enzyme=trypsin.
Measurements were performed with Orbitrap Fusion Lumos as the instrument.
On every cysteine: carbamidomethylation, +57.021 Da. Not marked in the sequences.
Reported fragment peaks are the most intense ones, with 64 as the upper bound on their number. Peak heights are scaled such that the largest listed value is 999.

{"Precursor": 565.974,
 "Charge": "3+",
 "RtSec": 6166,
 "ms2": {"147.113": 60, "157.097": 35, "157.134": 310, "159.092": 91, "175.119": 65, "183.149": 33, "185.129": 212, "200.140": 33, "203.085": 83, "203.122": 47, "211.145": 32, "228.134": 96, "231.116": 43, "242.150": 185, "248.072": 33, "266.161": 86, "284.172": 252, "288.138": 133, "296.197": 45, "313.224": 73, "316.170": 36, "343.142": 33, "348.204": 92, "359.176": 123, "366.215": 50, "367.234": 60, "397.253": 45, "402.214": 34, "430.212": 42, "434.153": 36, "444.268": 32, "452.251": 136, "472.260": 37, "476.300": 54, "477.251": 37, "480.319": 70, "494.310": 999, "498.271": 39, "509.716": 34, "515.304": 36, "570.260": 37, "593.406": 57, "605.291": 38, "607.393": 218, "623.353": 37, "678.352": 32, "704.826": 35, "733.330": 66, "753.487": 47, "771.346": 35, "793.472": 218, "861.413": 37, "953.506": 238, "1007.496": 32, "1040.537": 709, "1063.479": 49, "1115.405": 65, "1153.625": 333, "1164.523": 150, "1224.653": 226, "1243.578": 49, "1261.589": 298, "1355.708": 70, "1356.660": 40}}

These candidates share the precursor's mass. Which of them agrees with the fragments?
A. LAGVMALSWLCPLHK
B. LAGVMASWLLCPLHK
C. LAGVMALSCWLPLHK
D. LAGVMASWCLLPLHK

Choose C, LAGVMALSCWLPLHK.

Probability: 99%
Assignments: y1 147.113, int. GV 157.097, a2 157.134, imm(W) 159.092, int. LP-CO 183.149, b2 185.129, int. MA 203.085, int. VM-CO 203.122, int. LP 211.145, int. AGV 228.134, int. VM 231.116, b3 242.150, int. SC 248.072, y2-H2O 266.161, y2 284.172, int. GVM 288.138, int. MAL 316.170, int. PLH 348.204, int. AGVM 359.176, y3 397.253, int. SCW 434.153, a5 444.268, b5 472.260, y4-H2O 476.300, y7(2+) 477.251, y4 494.310, y5 607.393, y11(2+) 678.352, y6 793.472, y7 953.506, y8 1040.537, y9 1153.625, y10 1224.653, y11 1355.708